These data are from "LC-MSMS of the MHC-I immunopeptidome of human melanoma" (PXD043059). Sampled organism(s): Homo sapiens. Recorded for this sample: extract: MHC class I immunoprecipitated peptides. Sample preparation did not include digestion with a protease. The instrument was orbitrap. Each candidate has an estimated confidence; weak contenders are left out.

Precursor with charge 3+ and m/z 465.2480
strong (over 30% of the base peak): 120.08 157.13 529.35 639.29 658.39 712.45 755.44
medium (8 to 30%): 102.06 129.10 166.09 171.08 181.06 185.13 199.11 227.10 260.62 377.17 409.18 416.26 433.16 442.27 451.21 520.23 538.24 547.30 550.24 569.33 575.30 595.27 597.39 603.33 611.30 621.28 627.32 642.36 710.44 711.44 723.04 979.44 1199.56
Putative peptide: RM[Oxidation]FSTPELQRL (99%)
Modified residues: oxidation on M2
Molecular formula: C60H100N18O18S
Theoretical neutral mass: 1392.7184 Da
Cleavages seen: 6 of 10
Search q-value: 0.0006
Residues the ladder does not order: R1-F3, Q9-L11
Peak annotations:
102.06,imm(E)
120.08,imm(F)
199.11,int TP
227.10,int PE
260.62,b4-18^2
416.26,y3
451.21,b3
520.23,b4-18
529.35,y4
538.24,b4
575.30,b5-64
611.30,a5
621.28,b5-18
639.29,b5
658.39,y5
755.44,y6